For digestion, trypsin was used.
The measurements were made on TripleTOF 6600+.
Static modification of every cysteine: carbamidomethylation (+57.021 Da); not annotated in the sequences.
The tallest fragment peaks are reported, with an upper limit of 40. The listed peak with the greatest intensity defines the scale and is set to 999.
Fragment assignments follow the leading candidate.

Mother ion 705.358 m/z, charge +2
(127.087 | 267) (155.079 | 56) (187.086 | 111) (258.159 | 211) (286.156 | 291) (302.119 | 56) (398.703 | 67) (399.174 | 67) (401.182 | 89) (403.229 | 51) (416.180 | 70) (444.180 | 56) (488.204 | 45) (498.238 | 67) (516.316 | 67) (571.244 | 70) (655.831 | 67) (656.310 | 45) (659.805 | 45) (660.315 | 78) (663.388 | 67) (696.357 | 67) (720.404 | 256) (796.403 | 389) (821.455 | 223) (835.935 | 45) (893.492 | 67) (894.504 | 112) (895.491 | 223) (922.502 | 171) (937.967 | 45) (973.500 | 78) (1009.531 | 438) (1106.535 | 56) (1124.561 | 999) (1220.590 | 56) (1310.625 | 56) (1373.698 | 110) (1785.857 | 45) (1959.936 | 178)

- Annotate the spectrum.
  403.23 (y3+) | 516.32 (y4+) | 663.39 (y5+) | 720.40 (y6+) | 821.46 (y7+) | 922.50 (y8+) | 1009.53 (y9+) | 1124.56 (y10+) | 1310.63 (y11+) | 655.83 (y11++) | 286.16 (b2+) | 401.18 (b3+) | 571.24 (b5-H2O+) | 258.16 (a2+) | 696.36 (prec-H2O++)

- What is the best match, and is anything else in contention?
  VWDSTTGFLVER, firm, 99%

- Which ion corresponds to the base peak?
  The peak at m/z 1124.561 belongs to y10+, i.e. the last 10 residues (DSTTGFLVER), charge 1+.

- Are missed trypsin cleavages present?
  Zero.

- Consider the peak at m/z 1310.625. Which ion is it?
  What appears at m/z 1310.625 is y11+, namely the last 11 residues (WDSTTGFLVER), charge 1+.

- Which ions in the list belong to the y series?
  y3, y4, y5, y6, y7, y8, y9, y10 and y11.